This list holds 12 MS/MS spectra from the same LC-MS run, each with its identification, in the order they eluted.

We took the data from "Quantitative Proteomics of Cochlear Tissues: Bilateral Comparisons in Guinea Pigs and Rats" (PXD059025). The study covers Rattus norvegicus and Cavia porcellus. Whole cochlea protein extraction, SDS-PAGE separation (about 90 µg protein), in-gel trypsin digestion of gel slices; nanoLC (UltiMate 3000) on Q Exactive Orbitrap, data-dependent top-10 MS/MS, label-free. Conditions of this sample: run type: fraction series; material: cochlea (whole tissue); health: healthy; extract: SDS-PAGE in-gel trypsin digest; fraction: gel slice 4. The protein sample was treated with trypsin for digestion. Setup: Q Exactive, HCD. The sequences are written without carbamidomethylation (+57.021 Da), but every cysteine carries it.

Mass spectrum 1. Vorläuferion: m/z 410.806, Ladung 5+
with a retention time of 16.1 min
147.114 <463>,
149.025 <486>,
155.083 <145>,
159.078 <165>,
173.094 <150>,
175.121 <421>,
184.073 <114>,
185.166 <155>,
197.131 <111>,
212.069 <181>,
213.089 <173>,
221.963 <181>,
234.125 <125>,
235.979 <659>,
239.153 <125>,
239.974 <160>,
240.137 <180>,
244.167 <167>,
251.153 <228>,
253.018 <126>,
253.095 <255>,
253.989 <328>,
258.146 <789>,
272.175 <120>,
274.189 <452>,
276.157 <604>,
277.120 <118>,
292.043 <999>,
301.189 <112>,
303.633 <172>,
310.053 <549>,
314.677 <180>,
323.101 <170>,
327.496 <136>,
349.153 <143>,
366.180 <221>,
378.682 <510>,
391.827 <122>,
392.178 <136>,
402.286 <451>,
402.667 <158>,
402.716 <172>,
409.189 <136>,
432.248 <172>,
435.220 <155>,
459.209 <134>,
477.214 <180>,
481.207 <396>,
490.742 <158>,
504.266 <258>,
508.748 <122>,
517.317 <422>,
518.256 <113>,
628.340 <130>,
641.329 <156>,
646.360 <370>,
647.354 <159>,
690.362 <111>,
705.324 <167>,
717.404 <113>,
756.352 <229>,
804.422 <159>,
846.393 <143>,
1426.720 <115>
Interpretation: VLHAQCHSTPDSAEDVRK (highly likely, 90%)
Ion assignments:
* 147.114 = y1
* 185.166 = a2
* 314.677 = y5-18^2
* 402.286 = y3
* 402.716 = y7^2
* 508.748 = y9^2
* 517.317 = y4
* 628.340 = y5-18
* 646.360 = y5
* 717.404 = y6
* 804.422 = y7
* 846.393 = b7

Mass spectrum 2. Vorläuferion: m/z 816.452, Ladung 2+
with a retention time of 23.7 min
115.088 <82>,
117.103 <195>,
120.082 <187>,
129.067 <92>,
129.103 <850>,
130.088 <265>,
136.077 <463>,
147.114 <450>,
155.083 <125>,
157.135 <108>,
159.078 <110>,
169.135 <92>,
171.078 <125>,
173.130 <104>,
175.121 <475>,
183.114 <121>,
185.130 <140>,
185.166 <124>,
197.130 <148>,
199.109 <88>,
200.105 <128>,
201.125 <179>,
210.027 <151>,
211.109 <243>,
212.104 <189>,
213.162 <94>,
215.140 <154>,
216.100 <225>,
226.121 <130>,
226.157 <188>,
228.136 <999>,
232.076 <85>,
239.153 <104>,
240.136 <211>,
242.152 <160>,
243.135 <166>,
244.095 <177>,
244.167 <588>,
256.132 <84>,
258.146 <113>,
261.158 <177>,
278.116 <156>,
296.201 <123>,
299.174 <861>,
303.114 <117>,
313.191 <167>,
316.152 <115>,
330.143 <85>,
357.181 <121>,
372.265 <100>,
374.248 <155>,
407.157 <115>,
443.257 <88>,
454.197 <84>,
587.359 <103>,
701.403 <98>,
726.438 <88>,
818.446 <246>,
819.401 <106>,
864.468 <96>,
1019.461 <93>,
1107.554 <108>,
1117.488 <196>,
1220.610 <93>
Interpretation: VQALLDQYNSQKPK (almost certain, 99%)
Ion assignments:
* 129.103 = y1-18
* 130.088 = y1-17
* 136.077 = imm(Y)
* 147.114 = y1
* 211.109 = b2-17
* 226.157 = y2-18
* 228.136 = b2
* 244.167 = y2
* 299.174 = b3
* 313.191 = internal QAL
* 330.143 = internal NSQ
* 357.181 = internal LDQ
* 372.265 = y3
* 407.157 = internal DQY
* 587.359 = y5
* 701.403 = y6
* 864.468 = y7
* 1107.554 = y9

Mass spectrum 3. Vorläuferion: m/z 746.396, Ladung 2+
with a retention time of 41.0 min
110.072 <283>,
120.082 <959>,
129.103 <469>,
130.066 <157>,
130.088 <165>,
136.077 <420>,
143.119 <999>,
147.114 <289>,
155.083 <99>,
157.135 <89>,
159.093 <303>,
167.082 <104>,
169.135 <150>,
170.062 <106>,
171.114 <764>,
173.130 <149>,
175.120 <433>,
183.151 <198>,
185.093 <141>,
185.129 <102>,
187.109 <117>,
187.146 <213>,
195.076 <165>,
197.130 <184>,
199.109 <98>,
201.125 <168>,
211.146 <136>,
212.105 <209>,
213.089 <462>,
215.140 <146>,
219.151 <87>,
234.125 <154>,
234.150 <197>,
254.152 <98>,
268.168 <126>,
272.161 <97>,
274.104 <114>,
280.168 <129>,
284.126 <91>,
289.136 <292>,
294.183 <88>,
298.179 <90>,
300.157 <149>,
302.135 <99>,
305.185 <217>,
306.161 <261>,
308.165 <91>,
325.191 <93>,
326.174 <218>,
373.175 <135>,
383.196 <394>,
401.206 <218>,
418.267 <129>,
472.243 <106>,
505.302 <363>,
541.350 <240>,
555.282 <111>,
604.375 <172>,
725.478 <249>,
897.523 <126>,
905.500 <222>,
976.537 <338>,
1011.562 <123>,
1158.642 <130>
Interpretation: WFFNGDALPVAVR (almost certain, 99%)
Ion assignments:
* 120.082 = imm(F)
* 159.093 = imm(W)
* 175.120 = y1
* 268.168 = internal PVA
* 306.161 = a2
* 541.350 = y5
* 725.478 = y7
* 897.523 = y9
* 1011.562 = y10
* 1158.642 = y11
Another precursor seems to contribute: GLETIASDVVSLASK [z=2] - y1 147.114, b2 171.114, b3 300.157, y3 305.185, b4 401.206, y4 418.267, y5 505.302, y6 604.375, y9 905.500, y10 976.537

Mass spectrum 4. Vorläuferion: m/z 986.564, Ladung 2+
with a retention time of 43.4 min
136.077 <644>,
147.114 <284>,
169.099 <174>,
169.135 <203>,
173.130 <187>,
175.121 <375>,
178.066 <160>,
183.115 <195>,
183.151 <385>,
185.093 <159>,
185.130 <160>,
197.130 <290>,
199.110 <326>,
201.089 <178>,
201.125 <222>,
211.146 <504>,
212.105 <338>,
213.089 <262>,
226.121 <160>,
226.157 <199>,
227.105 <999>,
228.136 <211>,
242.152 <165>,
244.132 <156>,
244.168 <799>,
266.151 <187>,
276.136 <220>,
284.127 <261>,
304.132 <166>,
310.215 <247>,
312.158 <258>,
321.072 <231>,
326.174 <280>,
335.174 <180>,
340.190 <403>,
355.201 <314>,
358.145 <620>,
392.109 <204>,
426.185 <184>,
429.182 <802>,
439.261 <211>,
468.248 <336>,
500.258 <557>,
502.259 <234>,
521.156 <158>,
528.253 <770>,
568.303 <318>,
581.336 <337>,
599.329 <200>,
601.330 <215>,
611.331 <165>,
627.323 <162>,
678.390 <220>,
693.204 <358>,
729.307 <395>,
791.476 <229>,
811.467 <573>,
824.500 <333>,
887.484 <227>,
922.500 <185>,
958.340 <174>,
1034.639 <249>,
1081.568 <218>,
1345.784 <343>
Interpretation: VPEMAVPDVPLPELQLPK (highly likely, 90%)
Ion assignments:
* 147.114 = y1
* 169.135 = a2
* 197.130 = b2
* 226.157 = y2-18
* 244.168 = y2
* 326.174 = b3
* 500.258 = a5
* 528.253 = b5
* 599.329 = a6
* 627.323 = b6
* 824.500 = y7
* 1034.639 = y9
* 1345.784 = y12

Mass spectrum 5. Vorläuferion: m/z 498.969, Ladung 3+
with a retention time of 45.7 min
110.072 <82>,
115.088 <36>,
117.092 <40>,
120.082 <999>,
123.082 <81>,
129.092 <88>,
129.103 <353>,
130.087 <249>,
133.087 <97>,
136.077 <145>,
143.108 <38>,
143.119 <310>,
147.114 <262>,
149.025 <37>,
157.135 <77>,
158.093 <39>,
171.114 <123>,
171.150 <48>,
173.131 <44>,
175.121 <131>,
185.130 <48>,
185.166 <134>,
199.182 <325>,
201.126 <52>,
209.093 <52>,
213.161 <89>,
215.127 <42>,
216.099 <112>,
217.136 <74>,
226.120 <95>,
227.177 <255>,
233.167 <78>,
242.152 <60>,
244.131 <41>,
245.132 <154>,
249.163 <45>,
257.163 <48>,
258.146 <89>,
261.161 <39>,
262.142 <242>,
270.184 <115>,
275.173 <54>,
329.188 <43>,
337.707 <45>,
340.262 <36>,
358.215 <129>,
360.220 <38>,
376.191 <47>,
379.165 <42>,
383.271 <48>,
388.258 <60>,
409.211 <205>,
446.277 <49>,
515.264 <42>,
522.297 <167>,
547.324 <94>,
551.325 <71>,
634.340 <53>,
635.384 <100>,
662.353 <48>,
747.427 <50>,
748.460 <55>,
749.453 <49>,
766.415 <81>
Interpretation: FNKPFILLLFDK (almost certain, 99%)
Ion assignments:
* 120.082 = imm(F)
* 129.103 = y1-18
* 130.087 = y1-17
* 147.114 = y1
* 244.131 = y2-18
* 262.142 = y2
* 340.262 = internal ILL
* 358.215 = internal PFI
* 376.191 = internal LFD
* 409.211 = y3
* 522.297 = y4
* 634.340 = b5
* 635.384 = y5
* 747.427 = b6
* 748.460 = y6

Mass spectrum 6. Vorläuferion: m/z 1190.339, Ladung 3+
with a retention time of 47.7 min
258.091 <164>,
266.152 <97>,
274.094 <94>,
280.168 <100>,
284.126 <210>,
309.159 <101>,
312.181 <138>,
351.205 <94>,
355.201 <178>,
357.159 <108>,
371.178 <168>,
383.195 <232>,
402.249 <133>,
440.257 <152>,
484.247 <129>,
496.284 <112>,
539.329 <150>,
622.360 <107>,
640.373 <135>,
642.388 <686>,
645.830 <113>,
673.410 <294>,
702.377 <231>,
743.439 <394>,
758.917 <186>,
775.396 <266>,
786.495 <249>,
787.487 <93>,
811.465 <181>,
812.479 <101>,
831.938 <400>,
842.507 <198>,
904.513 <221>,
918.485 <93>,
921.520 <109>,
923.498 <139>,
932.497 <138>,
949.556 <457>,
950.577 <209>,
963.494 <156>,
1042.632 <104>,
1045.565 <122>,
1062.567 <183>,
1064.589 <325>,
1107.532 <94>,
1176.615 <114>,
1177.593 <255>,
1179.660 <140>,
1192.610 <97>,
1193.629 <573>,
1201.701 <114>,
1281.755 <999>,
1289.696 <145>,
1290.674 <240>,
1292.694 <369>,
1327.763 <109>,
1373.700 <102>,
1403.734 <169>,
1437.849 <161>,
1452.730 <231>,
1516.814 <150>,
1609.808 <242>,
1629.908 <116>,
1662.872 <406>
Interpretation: LLLADENGHVGGINLLTAGAMAGVPAASLVTPADVIK (highly likely, 90%)
Ion assignments:
* 284.126 = internal PAD
* 383.195 = internal PADV
* 440.257 = internal PAASL
* 496.284 = internal PADVI
* 642.388 = y6
* 702.377 = b14^2
* 743.439 = y7
* 758.917 = b15^2
* 811.465 = y17-18^2
* 842.507 = y8
* 963.494 = b9
* 1042.632 = y10
* 1062.567 = b10
* 1176.615 = b12
* 1281.755 = y13
* 1289.696 = b13
* 1403.734 = b14
* 1437.849 = y15
* 1516.814 = b15
* 1629.908 = b16

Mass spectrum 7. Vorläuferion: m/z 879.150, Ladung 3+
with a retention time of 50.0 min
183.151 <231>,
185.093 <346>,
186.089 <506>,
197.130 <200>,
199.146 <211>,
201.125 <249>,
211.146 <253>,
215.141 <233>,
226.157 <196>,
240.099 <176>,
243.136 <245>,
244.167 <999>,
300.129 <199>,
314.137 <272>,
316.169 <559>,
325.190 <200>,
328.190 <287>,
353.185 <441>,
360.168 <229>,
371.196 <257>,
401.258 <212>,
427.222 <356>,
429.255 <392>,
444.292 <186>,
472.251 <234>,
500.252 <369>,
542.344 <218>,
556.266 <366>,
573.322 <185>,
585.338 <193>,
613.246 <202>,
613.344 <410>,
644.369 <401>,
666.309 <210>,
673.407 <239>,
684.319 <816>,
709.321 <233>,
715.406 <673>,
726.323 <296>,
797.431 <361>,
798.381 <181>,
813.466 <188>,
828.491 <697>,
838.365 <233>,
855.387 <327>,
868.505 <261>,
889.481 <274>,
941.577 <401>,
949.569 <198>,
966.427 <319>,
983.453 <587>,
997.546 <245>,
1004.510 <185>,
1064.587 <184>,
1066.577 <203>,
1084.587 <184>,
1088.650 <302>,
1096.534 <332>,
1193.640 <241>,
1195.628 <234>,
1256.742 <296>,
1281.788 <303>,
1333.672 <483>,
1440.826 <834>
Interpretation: NANPSELEQIVPSPAFILAAESLPK (almost certain, 99%)
Ion assignments:
* 186.089 = b2
* 226.157 = y2-18
* 244.167 = y2
* 300.129 = b3
* 314.137 = internal PSE
* 316.169 = internal PAF
* 353.185 = internal PSPA
* 371.196 = internal LEQ
* 427.222 = internal PSEL
* 429.255 = internal PAFI
* 444.292 = y4
* 500.252 = internal PSPAF
* 556.266 = internal PSELE
* 573.322 = y5
* 613.344 = internal PSPAFI
* 644.369 = y6
* 709.321 = b7-17
* 715.406 = y7
* 828.491 = y8
* 838.365 = b8-17
* 855.387 = b8
* 941.577 = y9
* 966.427 = b9-17
* 983.453 = b9
* 1088.650 = y10
* 1096.534 = b10
* 1195.628 = b11
* 1256.742 = y12
* 1440.826 = y14

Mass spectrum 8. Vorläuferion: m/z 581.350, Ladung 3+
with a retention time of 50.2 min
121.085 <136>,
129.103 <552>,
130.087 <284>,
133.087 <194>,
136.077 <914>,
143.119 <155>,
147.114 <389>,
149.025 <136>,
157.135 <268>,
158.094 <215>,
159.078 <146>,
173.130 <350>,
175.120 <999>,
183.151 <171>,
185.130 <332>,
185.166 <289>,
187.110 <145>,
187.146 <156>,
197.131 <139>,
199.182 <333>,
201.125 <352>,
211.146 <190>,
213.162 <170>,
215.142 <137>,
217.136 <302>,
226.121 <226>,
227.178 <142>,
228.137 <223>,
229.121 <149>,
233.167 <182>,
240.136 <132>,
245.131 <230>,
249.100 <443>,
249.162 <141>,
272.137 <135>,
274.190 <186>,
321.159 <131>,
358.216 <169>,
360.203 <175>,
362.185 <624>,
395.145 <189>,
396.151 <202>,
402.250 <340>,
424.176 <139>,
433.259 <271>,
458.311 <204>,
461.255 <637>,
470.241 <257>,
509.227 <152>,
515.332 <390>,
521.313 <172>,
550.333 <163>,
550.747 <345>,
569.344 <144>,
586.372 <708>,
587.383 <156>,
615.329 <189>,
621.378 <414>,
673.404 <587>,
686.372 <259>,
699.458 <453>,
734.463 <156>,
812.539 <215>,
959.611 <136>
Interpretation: [Gln->pyro-Glu]-QHLVPGAPFLLQALVR (almost certain, 99%)
Ion assignments:
* 158.094 = y1-17
* 175.120 = y1
* 226.121 = internal PGA
* 249.100 = b2
* 274.190 = y2
* 358.216 = internal PFL
* 362.185 = b3
* 433.259 = a4
* 458.311 = y4
* 461.255 = b4
* 470.241 = internal PGAPF
* 569.344 = y5-17
* 586.372 = y5
* 615.329 = b6
* 686.372 = b7
* 699.458 = y6
* 812.539 = y7
* 959.611 = y8

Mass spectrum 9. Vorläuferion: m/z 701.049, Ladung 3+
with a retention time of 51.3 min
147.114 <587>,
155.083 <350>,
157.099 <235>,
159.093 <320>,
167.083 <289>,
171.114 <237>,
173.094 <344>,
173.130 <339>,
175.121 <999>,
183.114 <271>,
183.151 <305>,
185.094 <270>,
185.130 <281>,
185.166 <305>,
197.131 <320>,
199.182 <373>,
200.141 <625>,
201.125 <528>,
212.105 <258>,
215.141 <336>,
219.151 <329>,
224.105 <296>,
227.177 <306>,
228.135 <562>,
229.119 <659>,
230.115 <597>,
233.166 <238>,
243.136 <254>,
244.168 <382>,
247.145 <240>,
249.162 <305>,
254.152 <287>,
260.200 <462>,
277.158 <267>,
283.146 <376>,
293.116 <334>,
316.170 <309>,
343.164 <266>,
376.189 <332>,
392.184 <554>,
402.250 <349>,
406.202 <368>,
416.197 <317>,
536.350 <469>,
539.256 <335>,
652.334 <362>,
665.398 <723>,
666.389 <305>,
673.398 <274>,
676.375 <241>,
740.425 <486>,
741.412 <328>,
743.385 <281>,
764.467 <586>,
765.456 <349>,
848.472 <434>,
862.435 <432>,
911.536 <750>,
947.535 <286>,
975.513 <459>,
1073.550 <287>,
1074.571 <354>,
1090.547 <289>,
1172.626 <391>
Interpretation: ATTQWVVGPSYFVEYLIK (highly likely, 90%)
Ion assignments:
* 147.114 = y1
* 155.083 = b2-18
* 159.093 = imm(W)
* 173.094 = b2
* 254.152 = internal VGP
* 260.200 = y2
* 376.189 = internal FVE
* 392.184 = internal VEY
* 406.202 = internal EYL
* 416.197 = internal TQW
* 536.350 = y4
* 539.256 = internal YFVE
* 665.398 = y5
* 764.467 = y6
* 911.536 = y7

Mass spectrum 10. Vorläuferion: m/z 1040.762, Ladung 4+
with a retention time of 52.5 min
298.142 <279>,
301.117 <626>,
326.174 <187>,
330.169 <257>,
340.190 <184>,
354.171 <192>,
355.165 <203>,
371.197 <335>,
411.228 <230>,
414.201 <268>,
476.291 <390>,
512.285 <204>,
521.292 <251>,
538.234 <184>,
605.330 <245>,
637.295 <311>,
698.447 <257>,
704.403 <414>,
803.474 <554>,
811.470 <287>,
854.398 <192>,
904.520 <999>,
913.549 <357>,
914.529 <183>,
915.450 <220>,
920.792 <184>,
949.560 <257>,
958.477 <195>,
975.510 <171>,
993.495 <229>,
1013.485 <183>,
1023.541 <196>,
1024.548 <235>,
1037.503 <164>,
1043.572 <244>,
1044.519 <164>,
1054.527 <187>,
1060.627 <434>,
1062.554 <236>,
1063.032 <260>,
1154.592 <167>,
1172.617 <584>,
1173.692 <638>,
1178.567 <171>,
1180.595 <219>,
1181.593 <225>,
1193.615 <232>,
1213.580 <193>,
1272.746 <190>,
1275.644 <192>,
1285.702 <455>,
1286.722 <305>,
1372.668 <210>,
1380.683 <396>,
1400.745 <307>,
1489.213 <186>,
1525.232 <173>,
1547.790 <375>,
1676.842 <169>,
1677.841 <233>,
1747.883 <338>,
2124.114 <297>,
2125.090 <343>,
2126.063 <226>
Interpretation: NADLSELQEIASEPDSTHVYNVAEFDLMHTVVESLTR (highly likely, 90%)
Ion assignments:
* 301.117 = b3
* 330.169 = internal LSE
* 371.197 = internal ELQ
* 414.201 = b4
* 476.291 = y4
* 512.285 = y9-18^2
* 521.292 = y9^2
* 538.234 = internal PDSTH
* 605.330 = y5
* 637.295 = internal PDSTHV
* 704.403 = y6
* 803.474 = y7
* 854.398 = b8-17
* 904.520 = y8
* 920.792 = y24^3
* 1024.548 = y9-17
* 1154.592 = y10-18
* 1172.617 = y10
* 1180.595 = y20^2
* 1285.702 = y11
* 1380.683 = y24^2
* 1400.745 = y12
* 1547.790 = y13
* 1676.842 = y14
* 1677.841 = y14 M+1
* 1747.883 = y15

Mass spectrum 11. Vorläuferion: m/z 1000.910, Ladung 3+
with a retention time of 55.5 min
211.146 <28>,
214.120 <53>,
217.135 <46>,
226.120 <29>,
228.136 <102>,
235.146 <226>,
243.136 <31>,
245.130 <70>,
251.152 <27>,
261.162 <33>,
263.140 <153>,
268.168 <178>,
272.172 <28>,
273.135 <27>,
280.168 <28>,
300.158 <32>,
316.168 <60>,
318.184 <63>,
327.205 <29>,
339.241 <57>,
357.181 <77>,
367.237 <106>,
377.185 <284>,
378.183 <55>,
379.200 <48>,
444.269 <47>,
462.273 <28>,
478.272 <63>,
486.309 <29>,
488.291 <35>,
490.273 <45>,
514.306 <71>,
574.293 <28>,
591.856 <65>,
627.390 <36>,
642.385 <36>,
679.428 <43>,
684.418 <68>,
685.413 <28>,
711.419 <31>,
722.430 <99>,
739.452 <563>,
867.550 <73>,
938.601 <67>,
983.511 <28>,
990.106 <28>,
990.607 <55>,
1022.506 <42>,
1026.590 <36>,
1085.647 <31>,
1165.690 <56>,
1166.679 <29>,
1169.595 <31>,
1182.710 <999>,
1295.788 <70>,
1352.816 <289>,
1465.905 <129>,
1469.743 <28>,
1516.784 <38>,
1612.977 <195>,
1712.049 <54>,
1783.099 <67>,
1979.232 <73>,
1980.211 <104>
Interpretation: YVNLEGFAQPVAVFLGIPFAKPPLGSLR (almost certain, 99%)
Ion assignments:
* 211.146 = internal IP
* 214.120 = internal VN
* 226.120 = internal QP
* 228.136 = internal NL
* 235.146 = a2
* 243.136 = internal LE
* 245.130 = b2-18
* 261.162 = internal FL
* 263.140 = b2
* 268.168 = internal PVA
* 300.158 = internal LEG
* 316.168 = internal PFA
* 318.184 = internal AVF
* 327.205 = internal VNL
* 357.181 = internal NLE
* 367.237 = internal PVAV
* 377.185 = b3
* 462.273 = a4
* 490.273 = b4
* 514.306 = internal PVAVF
* 591.856 = y11^2
* 627.390 = internal PVAVFL
* 722.430 = y7-17
* 739.452 = y7
* 867.550 = y8
* 938.601 = y9
* 990.106 = y19^2
* 990.607 = y19^2 M+1
* 1022.506 = b9
* 1085.647 = y10
* 1165.690 = y11-17
* 1182.710 = y11
* 1295.788 = y12
* 1352.816 = y13
* 1465.905 = y14
* 1612.977 = y15
* 1712.049 = y16
* 1783.099 = y17
* 1979.232 = y19

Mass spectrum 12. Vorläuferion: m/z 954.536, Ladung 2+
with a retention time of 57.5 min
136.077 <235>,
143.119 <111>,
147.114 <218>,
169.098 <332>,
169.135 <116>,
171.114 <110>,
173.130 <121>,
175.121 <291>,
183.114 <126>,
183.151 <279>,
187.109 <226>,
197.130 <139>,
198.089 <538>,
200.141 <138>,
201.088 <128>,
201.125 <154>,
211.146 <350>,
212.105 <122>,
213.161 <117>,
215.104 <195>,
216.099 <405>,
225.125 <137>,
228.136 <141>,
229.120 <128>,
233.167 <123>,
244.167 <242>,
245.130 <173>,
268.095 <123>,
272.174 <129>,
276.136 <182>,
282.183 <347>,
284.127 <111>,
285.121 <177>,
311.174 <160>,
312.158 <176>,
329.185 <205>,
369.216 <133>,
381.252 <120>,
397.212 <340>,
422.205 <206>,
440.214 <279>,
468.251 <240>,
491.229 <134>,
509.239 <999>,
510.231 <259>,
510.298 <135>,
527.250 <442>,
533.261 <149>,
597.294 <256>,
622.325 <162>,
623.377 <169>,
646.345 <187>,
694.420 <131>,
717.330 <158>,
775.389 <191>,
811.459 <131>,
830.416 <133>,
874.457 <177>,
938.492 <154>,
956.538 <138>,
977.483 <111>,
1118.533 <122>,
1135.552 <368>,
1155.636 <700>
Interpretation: [Gln->pyro-Glu]-QLSQSLLPAIVELAEDAK (almost certain, 99%)
Ion assignments:
* 147.114 = y1
* 197.130 = a2
* 200.141 = y2-18
* 201.125 = y2-17
* 225.125 = b2
* 282.183 = internal LPA
* 311.174 = internal LSQ-18
* 312.158 = b3
* 329.185 = internal LSQ
* 381.252 = internal PAIV
* 422.205 = b4-18
* 440.214 = b4
* 509.239 = b5-18
* 510.298 = internal PAIVE
* 527.250 = b5
* 533.261 = y5
* 622.325 = b6-18
* 623.377 = internal PAIVEL
* 646.345 = y6
* 775.389 = y7
* 874.457 = y8
* 1155.636 = y11